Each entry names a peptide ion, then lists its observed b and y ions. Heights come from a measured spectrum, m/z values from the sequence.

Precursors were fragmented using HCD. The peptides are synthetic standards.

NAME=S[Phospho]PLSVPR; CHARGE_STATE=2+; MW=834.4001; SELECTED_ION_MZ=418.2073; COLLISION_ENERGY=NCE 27
|M/Z|Abundance|ion|
|---|---|---|
|175.119|0.030|y_1|
|272.172|0.090|y_2|
|334.708|0.240|y_6 2+|
|371.240|0.090|y_3|
|378.142|0.040|b_3|
|458.272|1.000|y_4|
|571.356|0.260|y_5|
|668.409|0.050|y_6|

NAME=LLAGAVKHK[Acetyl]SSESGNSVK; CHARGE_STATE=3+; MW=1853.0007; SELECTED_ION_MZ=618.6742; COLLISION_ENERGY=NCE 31
|M/Z|Abundance|ion|
|---|---|---|
|147.113|0.080|y_1|
|227.175|0.180|b_2|
|298.213|0.020|b_3|
|532.765|0.050|y_10 2+|
|591.310|0.060|y_6|
|601.294|0.070|y_11 2+|
|665.341|0.100|y_12 2+|
|714.876|0.070|y_13 2+|
|750.394|0.060|y_14 2+|
|761.405|0.010|b_15 2+|
|778.905|0.340|y_15 2+|
|807.384|0.050|y_8|
|814.424|1.000|y_16 2+|
|870.966|0.130|y_17 2+|
|894.416|0.090|y_9|
|1064.522|0.060|y_10|
|1201.581|0.090|y_11|

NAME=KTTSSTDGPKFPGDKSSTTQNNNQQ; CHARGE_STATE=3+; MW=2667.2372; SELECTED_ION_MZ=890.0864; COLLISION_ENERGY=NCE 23
|M/Z|Abundance|ion|
|---|---|---|
|575.791|1.000|b_11 2+|
|710.341|1.000|b_14 2+|
|721.336|1.000|b_7|
|759.843|1.000|y_14 2+|
|875.411|0.500|b_9|
|974.461|1.000|y_18 2+|
|1026.498|0.500|b_20 2+|
|1197.562|0.500|b_23 2+|

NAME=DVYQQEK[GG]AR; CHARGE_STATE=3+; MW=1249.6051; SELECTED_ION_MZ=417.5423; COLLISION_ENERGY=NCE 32
|M/Z|Abundance|ion|
|---|---|---|
|175.119|0.260|y_1|
|215.103|0.180|b_2|
|246.156|0.270|y_2|
|488.294|0.300|y_3|
|617.337|0.340|y_4|
|745.395|1.000|y_5|
|873.454|0.100|y_6|